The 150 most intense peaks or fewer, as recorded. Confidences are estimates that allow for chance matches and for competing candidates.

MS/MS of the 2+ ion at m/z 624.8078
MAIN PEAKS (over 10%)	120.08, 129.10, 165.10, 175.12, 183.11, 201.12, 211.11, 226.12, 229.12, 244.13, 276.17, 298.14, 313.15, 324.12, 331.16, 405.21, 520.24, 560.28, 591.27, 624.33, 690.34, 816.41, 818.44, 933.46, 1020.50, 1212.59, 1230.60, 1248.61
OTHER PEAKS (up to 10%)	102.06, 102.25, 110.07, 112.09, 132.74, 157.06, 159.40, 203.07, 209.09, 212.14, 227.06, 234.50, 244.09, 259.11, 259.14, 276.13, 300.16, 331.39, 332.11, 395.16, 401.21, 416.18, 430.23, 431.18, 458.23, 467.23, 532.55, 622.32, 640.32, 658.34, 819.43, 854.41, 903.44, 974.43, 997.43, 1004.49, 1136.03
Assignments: 175.12: y1 +R | 276.17: y2 +T | 405.21: y3 +E | 520.24: y4 +D | 591.27: y5 +A | 690.34: y6 +V | 818.44: y7 +K | 933.46: y8 +D | 467.23: y8(2+) | 1020.50: y9 +S | 560.28: y10(2+) +V | 229.12: b2 +EV | 431.18: b4 +SD | 658.34: b6 +KV | 259.14: y2-NH3 | 401.21: y7-NH3(2+) | 458.23: y8-H2O(2+) | 211.11: b2-H2O | 298.14: b3-H2O | 640.32: b6-H2O | 102.06: a1 | 201.12: a2 | 1248.61: parent | 203.07: internal SD | 244.13: internal DK | 313.15: internal SDK-H2O | 331.16: internal SDK | 430.23: internal VSDK | 112.09: imm R-NH3
Plausible peptides:
1. EVSDKVADETR 0.99
Mods: none
Monoisotopic mass: 1247.5994 Da
Error: +1.4 ppm
Share of listed intensity explained: 64%
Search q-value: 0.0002
Protein: Triosephosphate isomerase (BJF96_g1677, A0A2J8EY50)
Protein positions: 194-204
Organism: Verticillium dahliae
Order not shown by the fragments: none

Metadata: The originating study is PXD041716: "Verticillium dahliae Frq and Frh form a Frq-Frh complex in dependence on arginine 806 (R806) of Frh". The specimen is from Verticillium dahliae JR2. Sample details: strain: JR2; material: mycelium; medium: simulated xylem medium; time: 2 days; extract: GFP pull-down eluate. Proteins were subjected to digestion with trypsin. Acquisition instrument: Q Exactive HF. Fragment m/z values are singly charged equivalents where a charge could be assigned, and as recorded otherwise.